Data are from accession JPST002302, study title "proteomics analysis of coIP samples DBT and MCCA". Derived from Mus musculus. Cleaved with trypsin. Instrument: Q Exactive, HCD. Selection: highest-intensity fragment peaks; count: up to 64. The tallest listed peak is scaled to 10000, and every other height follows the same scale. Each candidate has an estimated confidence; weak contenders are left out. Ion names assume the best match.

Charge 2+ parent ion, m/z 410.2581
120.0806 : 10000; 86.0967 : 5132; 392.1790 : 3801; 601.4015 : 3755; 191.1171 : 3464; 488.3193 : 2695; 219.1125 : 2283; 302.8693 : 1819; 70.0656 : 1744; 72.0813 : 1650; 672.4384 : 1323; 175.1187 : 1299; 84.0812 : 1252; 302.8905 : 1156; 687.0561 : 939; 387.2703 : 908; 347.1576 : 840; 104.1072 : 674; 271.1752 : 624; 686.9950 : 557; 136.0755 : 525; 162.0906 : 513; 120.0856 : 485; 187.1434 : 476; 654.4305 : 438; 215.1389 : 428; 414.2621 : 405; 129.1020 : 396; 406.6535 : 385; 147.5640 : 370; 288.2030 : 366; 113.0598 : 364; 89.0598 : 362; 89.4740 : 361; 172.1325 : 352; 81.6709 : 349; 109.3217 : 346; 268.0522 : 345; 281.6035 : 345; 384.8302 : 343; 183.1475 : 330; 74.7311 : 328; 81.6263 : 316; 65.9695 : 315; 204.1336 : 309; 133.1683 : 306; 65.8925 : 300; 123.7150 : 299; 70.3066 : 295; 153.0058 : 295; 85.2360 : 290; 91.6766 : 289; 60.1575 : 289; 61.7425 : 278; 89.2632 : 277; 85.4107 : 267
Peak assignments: [(120.08, "imm(F)"), (86.10, "imm(L/I)"), (601.40, "y5"), (191.12, "a2"), (488.32, "y4"), (219.11, "b2"), (72.08, "imm(V)"), (672.44, "y6"), (175.12, "y1"), (387.27, "y3"), (271.18, "y2-NH3"), (187.14, "LT-CO internal"), (654.43, "y6-H2O"), (215.14, "LT internal"), (288.20, "y2")]
Match: FALTVIR (99%)
Modifications: none | Formula: C39H66N10O9 | Calculated monoisotopic mass: 818.5014 Da | Error: +0.3 ppm | Matched intensity: 59% | Bonds covered: 6 of 6 | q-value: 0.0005 | Taxon: Mus musculus | Precursor neutral mass: 818.502 Da | Order taken from the database: none